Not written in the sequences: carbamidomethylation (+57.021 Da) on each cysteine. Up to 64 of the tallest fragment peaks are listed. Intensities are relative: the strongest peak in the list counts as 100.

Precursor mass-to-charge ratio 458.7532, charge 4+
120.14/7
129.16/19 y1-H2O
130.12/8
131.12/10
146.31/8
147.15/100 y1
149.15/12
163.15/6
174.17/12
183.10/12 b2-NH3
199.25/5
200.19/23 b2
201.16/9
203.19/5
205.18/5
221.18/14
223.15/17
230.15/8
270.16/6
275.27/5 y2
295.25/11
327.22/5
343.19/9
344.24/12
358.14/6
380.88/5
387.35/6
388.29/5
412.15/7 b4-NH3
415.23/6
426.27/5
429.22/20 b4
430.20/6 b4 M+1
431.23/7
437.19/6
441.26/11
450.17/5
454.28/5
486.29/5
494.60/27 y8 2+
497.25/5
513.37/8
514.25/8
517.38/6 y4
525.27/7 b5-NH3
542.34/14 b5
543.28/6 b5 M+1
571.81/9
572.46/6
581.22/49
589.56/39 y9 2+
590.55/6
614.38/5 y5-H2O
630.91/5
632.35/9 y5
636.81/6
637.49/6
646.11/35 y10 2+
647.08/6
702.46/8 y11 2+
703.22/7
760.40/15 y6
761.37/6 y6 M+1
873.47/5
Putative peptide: AQNDLIW(kyn)NIKDELKK
Assignment confidence: 0.90
Other possibilities: none in contention
Modified residues: oxidation to kynurenine on W7 | Mass error: -0.1 ppm | Matched intensity: 50% | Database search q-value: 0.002 | Observed mass: 1830.984 Da

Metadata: Proteolysis: trypsin. Fragmentation mode: HCD. Fragment tolerance: 0.5 m/z.